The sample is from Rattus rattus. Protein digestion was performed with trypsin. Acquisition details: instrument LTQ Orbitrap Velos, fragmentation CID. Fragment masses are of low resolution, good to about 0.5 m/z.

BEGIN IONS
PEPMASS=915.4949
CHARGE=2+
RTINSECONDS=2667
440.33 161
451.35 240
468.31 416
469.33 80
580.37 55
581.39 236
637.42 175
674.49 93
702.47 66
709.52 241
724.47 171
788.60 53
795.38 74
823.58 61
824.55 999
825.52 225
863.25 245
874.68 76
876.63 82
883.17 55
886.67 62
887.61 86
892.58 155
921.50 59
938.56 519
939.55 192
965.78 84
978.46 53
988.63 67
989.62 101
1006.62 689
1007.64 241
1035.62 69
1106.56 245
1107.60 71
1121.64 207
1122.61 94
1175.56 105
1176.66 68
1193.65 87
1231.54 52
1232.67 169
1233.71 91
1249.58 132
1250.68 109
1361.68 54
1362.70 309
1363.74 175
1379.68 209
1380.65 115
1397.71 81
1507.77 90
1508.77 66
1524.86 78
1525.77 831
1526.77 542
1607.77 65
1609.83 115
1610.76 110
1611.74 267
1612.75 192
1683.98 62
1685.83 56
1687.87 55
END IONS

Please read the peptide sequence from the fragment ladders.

Precursor neutral mass is 1828.975 Da (m/z 915.4949, charge state 2+).

Starting from water plus a proton (19.018), the y series reads from the C-terminus:
y1 451.35: +432.33 = K(+304.21)
y2 580.37: +129.02 = E
y3 637.42: +57.05 = G
y4 724.47: +87.05 = S
y5 795.38: +70.91 = A
y6 892.58: +97.20 = P
y7 1006.62: +114.04 = N
y8 1121.64: +115.02 = D
y9 1249.58: +127.94 = Q
y10 1362.70: +113.12 = L/I
From the final y ion to the full peptide (MH+): 467.28 = Y with the terminal +304.21

The b series is read from the N-terminus and starts from a proton (1.007):
b1 468.31: +467.30 = Y with the terminal +304.21
b2 581.39: +113.08 = L/I
b3 709.52: +128.13 = Q
b4 824.55: +115.03 = D
b5 938.56: +114.01 = N
b6 1035.62: +97.06 = P
b7 1106.56: +70.94 = A
b8 1193.65: +87.09 = S
b9 1250.68: +57.03 = G
b10 1379.68: +129.00 = E
Last b ion to whole peptide (MH+, less water): 432.29 = K(+304.21)

For the matched peptide, (itraq8)-YLQDNPASGEK(itraq8), the calculated mass is 1828.978 Da. The steps do not tell L from I, so the letters chosen there are not shown by the ladders.

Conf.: 99%
Marked peaks:
451.35,y1+
580.37,y2+
637.42,y3+
724.47,y4+
795.38,y5+
892.58,y6+
1006.62,y7+
1121.64,y8+
1249.58,y9+
1362.70,y10+
468.31,b1+
581.39,b2+
709.52,b3+
824.55,b4+
938.56,b5+
1035.62,b6+
1106.56,b7+
1193.65,b8+
1250.68,b9+
1379.68,b10+
874.68,y6-H2O+
988.63,y7-H2O+
989.62,y7-NH3+
1231.54,y9-H2O+
921.50,b5-NH3+
1175.56,b8-H2O+
1361.68,b10-H2O+
440.33,a1+
1232.67,b9-H2O+ or y9-NH3+
469.33,b1+ isotope
825.52,b4+ isotope
939.55,b5+ isotope
1007.64,y7+ isotope
1107.60,b7+ isotope
1122.61,y8+ isotope
1363.74,y10+ isotope
1380.65,b10+ isotope